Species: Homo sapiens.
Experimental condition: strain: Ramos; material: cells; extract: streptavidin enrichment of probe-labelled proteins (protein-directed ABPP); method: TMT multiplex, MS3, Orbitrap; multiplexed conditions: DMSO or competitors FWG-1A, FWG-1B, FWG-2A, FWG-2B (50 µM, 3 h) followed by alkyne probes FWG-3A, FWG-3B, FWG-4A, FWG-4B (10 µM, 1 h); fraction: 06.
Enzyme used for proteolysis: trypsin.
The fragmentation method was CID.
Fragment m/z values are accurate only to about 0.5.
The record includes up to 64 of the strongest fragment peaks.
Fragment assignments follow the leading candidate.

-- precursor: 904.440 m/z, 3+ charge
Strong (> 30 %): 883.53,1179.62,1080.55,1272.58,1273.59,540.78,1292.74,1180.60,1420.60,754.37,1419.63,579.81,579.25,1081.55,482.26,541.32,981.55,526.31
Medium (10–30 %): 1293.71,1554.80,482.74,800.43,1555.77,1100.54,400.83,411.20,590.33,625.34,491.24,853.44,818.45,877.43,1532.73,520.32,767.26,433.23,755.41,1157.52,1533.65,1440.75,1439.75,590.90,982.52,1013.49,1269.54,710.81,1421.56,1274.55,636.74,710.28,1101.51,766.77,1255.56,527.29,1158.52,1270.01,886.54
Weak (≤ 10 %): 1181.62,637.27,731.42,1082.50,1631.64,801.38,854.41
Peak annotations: 411.20 = y3; 433.23 = b1; 520.32 = b2; 526.31 = y4; 527.29 = y4 M+1; 540.78 = b7 2+; 579.25 = y10 2+; 625.34 = y5; 636.74 = y11 2+; 710.28 = y12 2+; 731.42 = b4; 754.37 = y6; 755.41 = y6 M+1; 767.26 = y13 2+; 800.43 = b5-H2O; 818.45 = b5; 853.44 = y7; 854.41 = y7 M+1; 981.55 = b6; 982.52 = b6 M+1; 1013.49 = y8; 1080.55 = b7; 1081.55 = b7 M+1; 1100.54 = y9; 1101.51 = y9 M+1; 1157.52 = y10; 1158.52 = y10 M+1; 1179.62 = b8; 1180.60 = b8 M+1; 1255.56 = y11-NH3; 1269.54 = b20 2+; 1272.58 = y11; 1273.59 = y11 M+1; 1292.74 = b9; 1293.71 = b9 M+1; 1419.63 = y12; 1420.60 = y12 M+1; 1439.75 = b10; 1440.75 = b10 M+1; 1532.73 = y13; 1533.65 = y13 M+1; 1554.80 = b11; 1555.77 = b11 M+1; 1631.64 = y14
Potential peptides:
  (tmtpro)-QSPNSYVVIM(ox)N(deam)GSC(cam)VEVDVHR: 98%
PTMs: a TMTpro tag on the N-terminus, oxidation on M10, deamidation on N11 and carbamidomethylation on C14
Elemental formula: C108[13C]7H184N30[15N]2O39S2
Monoisotopic mass: 2710.3015 Da
Intensity explained: 72%
Bonds covered: 18 of 20
From protein: Acetyl-CoA carboxylase 1 (ACACA, Q13085)
Position in protein: 688-708
Observed mass: 2710.298 Da
Residues the ladder does not order: P3-N4, V19-H20